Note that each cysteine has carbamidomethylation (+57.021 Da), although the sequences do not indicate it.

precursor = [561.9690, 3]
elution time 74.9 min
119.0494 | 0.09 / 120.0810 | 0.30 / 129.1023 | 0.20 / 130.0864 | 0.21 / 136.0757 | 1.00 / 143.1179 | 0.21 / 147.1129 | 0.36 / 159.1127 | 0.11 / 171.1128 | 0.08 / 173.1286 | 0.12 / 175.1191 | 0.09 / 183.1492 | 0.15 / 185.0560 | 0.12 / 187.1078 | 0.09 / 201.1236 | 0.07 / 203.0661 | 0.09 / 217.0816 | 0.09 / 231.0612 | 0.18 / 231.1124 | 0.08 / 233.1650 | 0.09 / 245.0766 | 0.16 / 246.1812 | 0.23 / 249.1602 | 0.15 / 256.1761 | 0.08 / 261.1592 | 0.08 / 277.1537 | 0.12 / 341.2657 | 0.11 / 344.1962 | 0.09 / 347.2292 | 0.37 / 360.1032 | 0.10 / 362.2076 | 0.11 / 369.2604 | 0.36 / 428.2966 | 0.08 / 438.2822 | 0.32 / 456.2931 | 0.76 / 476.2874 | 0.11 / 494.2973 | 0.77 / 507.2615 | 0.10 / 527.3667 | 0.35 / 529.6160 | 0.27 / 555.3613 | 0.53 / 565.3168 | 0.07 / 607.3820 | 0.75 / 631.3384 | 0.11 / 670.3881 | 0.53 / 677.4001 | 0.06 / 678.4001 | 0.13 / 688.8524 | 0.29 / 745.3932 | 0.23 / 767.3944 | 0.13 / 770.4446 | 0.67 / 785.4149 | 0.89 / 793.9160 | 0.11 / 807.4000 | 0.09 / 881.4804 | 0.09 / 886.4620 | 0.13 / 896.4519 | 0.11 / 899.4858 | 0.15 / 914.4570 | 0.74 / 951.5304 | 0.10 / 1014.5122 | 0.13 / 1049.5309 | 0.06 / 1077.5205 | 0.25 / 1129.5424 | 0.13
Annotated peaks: [(147.11, "y1"), (246.18, "y2"), (347.23, "y3"), (494.30, "y4"), (607.38, "y5"), (770.44, "y6"), (899.49, "y7"), (1014.51, "y8"), (1129.54, "y9"), (256.18, "b2"), (369.26, "b3"), (456.29, "b4"), (555.36, "b5"), (670.39, "b6"), (785.41, "b7"), (914.46, "b8"), (1077.52, "b9"), (129.10, "y1-H2O"), (130.09, "y1-NH3"), (476.29, "y4-H2O"), (881.48, "y7-H2O"), (120.08, "b2-NH3(2+)"), (438.28, "b4-H2O"), (896.45, "b8-H2O"), (341.27, "a3"), (428.30, "a4"), (527.37, "a5"), (886.46, "a8"), (1049.53, "a9"), (159.11, "int. SV-CO"), (173.13, "int. IS-CO"), (187.11, "int. SV"), (201.12, "int. IS"), (203.07, "int. DD-CO"), (217.08, "int. DE-CO"), (231.06, "int. DD"), (233.17, "int. LF-CO"), (245.08, "int. DE"), (249.16, "int. YL-CO"), (261.16, "int. LF"), (277.15, "int. YL"), (344.20, "int. LFT-H2O"), (360.10, "int. DDE"), (362.21, "int. LFT"), (136.08, "imm. Y")]
ID: RVISVDDEYLFTVK
Conf.: near certain
Modifications: none
Molecular formula: C77H122N18O24
Error: -1.6 ppm
Intensity explained: 83%
Cleavages seen: 12 of 13
Order not fixed by the main ion series: R1-V2

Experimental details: Source species: Methylocystis hydrogenophila. Experimental condition: strain: SC2; material: cells. Digestion enzyme: trypsin. Mass spectrometer used: Q Exactive.